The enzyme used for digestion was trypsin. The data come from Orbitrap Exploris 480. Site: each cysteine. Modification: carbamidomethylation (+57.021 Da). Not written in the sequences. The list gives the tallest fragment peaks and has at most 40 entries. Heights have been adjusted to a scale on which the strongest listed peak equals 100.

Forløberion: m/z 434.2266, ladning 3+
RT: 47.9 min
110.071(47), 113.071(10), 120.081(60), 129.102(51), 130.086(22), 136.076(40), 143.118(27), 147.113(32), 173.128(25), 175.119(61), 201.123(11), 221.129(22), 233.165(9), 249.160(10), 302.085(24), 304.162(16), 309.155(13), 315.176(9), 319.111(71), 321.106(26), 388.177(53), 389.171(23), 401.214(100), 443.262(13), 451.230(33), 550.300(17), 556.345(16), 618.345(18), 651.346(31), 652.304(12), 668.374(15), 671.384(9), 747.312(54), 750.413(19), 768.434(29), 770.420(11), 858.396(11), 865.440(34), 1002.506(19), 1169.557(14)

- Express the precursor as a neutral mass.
  1299.658 Da, calculated as (m/z − 1.00728) × 3.

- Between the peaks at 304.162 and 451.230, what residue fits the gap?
  For a gap of 147.068, the match is phenylalanine (F), with residue mass 147.068.

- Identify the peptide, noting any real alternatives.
  IQGHDVTVFER (prob. 0.99)

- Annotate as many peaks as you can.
  y1 175.12, imm F 120.08, imm H 110.07, y7 865.44, y3 451.23, y5 651.35, y6 750.41, y8 1002.51, y4 550.30, y2 304.16

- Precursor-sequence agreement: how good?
  theoretical_mz=434.2263; error=+0.6 ppm.